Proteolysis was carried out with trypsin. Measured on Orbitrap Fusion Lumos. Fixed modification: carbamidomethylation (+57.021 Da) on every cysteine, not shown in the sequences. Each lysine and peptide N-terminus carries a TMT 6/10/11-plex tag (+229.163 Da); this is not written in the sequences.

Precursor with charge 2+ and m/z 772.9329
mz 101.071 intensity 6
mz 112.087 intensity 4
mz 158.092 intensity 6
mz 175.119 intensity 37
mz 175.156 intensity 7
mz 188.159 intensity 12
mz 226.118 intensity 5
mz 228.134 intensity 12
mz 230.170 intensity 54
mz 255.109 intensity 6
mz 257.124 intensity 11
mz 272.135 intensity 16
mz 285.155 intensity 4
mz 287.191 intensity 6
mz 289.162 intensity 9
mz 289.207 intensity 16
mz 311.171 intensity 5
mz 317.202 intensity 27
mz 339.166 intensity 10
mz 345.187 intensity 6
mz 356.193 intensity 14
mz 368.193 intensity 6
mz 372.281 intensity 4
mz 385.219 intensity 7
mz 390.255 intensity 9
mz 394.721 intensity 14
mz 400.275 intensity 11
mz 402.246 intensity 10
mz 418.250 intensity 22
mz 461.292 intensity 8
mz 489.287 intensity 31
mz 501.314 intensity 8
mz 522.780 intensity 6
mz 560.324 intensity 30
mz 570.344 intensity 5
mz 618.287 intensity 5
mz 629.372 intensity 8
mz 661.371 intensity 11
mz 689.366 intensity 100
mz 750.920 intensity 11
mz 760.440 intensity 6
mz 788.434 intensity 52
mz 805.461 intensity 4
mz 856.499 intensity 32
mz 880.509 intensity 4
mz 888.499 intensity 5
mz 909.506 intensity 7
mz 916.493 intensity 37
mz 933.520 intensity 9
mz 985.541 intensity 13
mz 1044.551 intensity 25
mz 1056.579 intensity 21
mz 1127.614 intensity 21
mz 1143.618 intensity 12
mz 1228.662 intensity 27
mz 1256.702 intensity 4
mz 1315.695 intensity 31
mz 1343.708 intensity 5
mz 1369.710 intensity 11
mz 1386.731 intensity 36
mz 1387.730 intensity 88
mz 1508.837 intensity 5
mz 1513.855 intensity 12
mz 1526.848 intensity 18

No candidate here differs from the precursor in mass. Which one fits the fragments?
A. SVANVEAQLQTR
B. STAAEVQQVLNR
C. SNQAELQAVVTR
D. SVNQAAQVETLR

Answer: B, STAAEVQQVLNR. In terms of matched b and y ions, the counts are 3 for A, 20 for B, 3 for C and 3 for D.

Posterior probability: 0.99
Peak labels: 101.07 imm. Q, 112.09 imm. R-NH3, 158.09 y(1)-NH3, 175.12 y(1), 228.13 VQ internal, 230.17 cleaved tag, 257.12 QQ internal, 272.14 y(2)-NH3, 289.16 y(2), 289.21 a(1), 317.20 b(1), 356.19 VQQ internal, 385.22 y(3)-NH3, 390.26 a(2), 402.25 y(3), 418.25 b(2), 461.29 a(3), 489.29 b(3), 501.31 y(4), 560.32 b(4), 629.37 y(5), 661.37 a(5), 689.37 b(5), 760.44 a(6), 788.43 b(6), 856.50 y(7), 888.50 a(7), 916.49 b(7), 985.54 y(8), 1044.55 b(8), 1056.58 y(9), 1127.61 y(10), 1143.62 b(9), 1228.66 y(11), 1256.70 b(10)